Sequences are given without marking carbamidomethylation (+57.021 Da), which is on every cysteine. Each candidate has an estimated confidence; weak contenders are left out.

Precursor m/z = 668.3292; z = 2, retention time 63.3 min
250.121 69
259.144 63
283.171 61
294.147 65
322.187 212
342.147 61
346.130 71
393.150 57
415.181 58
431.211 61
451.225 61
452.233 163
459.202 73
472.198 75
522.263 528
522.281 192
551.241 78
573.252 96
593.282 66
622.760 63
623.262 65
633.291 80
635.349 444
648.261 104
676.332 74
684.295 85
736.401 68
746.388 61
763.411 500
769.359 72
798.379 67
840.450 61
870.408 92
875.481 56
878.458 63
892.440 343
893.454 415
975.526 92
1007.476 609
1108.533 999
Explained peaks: 322.187 is y2; 451.225 is y3; 522.263 is y4; 635.349 is y5; 763.411 is y6; 892.440 is y7; 1007.476 is y8; 1108.533 is y9; 573.252 is b5; 746.388 is y6-NH3; 684.295 is b6-NH3
Sequences that fit:
1) NLTDEQIAEFR (high)
Modified residues: none; Chemical formula: C57H90N16O21; Calculated mass: 1334.6466 Da; Mass error: -2.1 ppm; Matched intensity: 60%; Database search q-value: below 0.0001; Protein: Calmodulin (cam1, P05933); Order not fixed by the main ion series: N1-L2, F10-R11

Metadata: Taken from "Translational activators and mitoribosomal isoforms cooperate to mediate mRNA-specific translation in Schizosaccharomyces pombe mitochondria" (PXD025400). The sample derives from Schizosaccharomyces pombe 927. Conditions of this sample: material: mitochondria; extract: anti-cMyc immunoprecipitate. For digestion, trypsin was used. The mass spectrometer used for acquisition was timsTOF Pro.